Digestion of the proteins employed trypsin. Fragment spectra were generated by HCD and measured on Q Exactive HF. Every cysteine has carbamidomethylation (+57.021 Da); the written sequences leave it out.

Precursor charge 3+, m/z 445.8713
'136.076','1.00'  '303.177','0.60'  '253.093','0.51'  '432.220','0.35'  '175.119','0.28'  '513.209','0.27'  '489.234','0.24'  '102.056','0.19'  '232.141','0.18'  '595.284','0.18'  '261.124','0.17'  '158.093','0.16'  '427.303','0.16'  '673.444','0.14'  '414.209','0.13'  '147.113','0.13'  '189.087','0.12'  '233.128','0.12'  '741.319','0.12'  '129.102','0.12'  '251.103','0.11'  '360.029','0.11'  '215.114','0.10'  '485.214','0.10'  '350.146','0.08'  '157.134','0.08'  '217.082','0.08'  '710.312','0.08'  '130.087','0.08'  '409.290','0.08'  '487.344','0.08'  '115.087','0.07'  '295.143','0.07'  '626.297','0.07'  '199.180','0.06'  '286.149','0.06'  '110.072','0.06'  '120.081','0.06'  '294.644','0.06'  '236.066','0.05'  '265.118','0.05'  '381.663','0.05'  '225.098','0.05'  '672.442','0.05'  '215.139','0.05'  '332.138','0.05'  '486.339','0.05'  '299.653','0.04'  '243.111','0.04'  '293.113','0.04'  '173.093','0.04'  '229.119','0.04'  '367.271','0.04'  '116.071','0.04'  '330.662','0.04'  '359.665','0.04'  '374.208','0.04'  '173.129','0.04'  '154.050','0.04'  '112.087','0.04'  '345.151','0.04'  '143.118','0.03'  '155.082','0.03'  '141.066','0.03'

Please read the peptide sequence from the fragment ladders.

With m/z 445.8713 and charge 3+, the precursor has a neutral mass of 1334.592 Da.

y ladder (C-terminus first), start = water + proton (19.018):
y1 175.119: +156.101 = R
y2 232.141: +57.022 = G
y3 303.177: +71.036 = A
y4 432.220: +129.043 = E
y5 595.284: +163.064 = Y
y6 710.312: +115.028 = D
What remains between the final y ion and the whole peptide (MH+)? 625.29 = an open gap

The b ladder begins at 1.007 (a proton) and is read from the N-terminus:
b2 253.093: +252.086 = a gap that could be D + H
b3 350.146: +97.053 = P
b4 513.209: +163.063 = Y
b5 626.297: +113.088 = L/I
b6 741.319: +115.022 = D

Result: [252.086 Da]PYLDYEAGR, incomplete where a mass is shown. L = Leu or Ile.

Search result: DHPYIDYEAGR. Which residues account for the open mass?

252.086: DH, 252.086 by calculation
Whole peptide: calculated 1334.589 Da, measured 1334.592.

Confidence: very strong
Annotated peaks: 102.06: Imm-E | 110.07: Imm-H | 112.09: Imm-R-NH3 | 136.08: Imm-Y | 158.09: y1-NH3 | 175.12: y1 | 215.11: y2-NH3 | 225.10: a2 | 229.12: int(ID) | 232.14: y2 | 233.13: int(PY-CO) | 253.09: b2 | 261.12: int(PY) | 265.12: int(YE-CO) | 286.15: y3-NH3 | 293.11: int(YE) | 303.18: y3 | 332.14: b3-H2O | 350.15: b3 | 374.21: int(PYI) | 414.21: y4-H2O | 432.22: y4 | 485.21: y8-NH3++ | 489.23: int(PYID) | 513.21: b4 | 595.28: y5 | 626.30: b5 | 710.31: y6 | 741.32: b6